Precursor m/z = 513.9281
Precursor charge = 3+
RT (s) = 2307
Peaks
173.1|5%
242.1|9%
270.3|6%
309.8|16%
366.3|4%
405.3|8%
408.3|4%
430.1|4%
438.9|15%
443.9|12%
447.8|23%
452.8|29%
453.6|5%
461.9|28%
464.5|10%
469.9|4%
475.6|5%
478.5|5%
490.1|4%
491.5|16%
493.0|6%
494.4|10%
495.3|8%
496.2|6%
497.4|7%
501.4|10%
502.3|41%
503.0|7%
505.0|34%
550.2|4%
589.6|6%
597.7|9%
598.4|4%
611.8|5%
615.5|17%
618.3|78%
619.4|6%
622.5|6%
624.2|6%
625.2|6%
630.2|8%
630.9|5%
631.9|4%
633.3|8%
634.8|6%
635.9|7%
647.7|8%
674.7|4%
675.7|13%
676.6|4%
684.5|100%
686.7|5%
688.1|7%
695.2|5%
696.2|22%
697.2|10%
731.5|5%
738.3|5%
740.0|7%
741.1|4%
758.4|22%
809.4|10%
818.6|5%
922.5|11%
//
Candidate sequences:
#1 ATPHISDSIVNEEK [0.99]
Elemental formula: C65H106N18O25
Precursor mass error: +3.1 ppm
Explained intensity: 40%
Backbone bonds with an ion: 4 of 13
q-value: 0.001
Source protein: Ribosomal lysine N-methyltransferase 3 (RKM3, P38222)
Protein positions: 473-486
Neutral mass: 1538.762 Da
Order not fixed by the main ion series: A1-T2, H4-S8, V10-K14
Matched peaks: 173.1 -> b2, 242.1 -> a3, 270.3 -> b3, 309.8 -> y5++, 452.8 -> b9-H2O++, 461.9 -> b9++, 618.3 -> y5, 619.4 -> y5 iso1, 635.9 -> y11++, 684.5 -> y12++, 731.5 -> y6, 809.4 -> b8, 922.5 -> b9

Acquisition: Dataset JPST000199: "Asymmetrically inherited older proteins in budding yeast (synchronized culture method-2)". Biological source: Saccharomyces cerevisiae. The sample: run type: fraction series; material: mother cells; time: one synchronized cell cycle from virgin G1 cells; fraction: 5. Proteins were digested with trypsin. The mass spectrometer was LTQ Orbitrap. Fragment tolerance: 0.5 m/z.